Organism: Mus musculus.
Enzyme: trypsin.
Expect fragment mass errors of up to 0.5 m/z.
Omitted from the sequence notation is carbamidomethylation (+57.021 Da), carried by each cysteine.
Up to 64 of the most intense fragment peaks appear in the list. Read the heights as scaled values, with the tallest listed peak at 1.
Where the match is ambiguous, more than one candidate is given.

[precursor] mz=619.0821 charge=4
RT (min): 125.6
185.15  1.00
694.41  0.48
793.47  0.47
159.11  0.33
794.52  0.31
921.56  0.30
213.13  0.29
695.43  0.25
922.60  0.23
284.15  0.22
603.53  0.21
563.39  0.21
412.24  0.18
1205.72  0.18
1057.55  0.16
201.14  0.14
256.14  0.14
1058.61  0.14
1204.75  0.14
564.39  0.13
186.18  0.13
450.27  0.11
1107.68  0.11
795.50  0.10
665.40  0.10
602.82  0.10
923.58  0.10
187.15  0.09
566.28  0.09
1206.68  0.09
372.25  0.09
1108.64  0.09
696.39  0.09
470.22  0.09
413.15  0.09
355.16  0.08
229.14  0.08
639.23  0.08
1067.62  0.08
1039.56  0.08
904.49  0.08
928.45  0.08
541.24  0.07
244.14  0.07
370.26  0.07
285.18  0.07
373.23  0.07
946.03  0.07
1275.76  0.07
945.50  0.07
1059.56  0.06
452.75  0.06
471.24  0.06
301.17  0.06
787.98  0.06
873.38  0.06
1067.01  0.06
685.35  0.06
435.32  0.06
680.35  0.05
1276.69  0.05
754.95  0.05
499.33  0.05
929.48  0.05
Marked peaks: y3 450.27, y4 563.39, y5 694.41, y6 793.47, y7 921.56, y8 1107.68, y9 1204.75, y9^2 602.82, y10 1275.76, y16^2 945.50, b2 213.13, y7-NH3 904.49, b10-H2O 1067.62, a2 185.15, y18-H2O^2 or a10 1057.55, immonium W 159.11, y5 iso1 695.43, y6 iso1 794.52, y8 iso1 1108.64, y10 iso1 1276.69
Best match: IVEGWDAEKGIAPWQVMLFRK
Estimated probability: 0.99
Precursor mass error: +0.2 ppm
Precursor neutral mass: 2472.299 Da
Order not fixed by the main ion series: I1-V2, E3-W5, D6-I11, F19-K21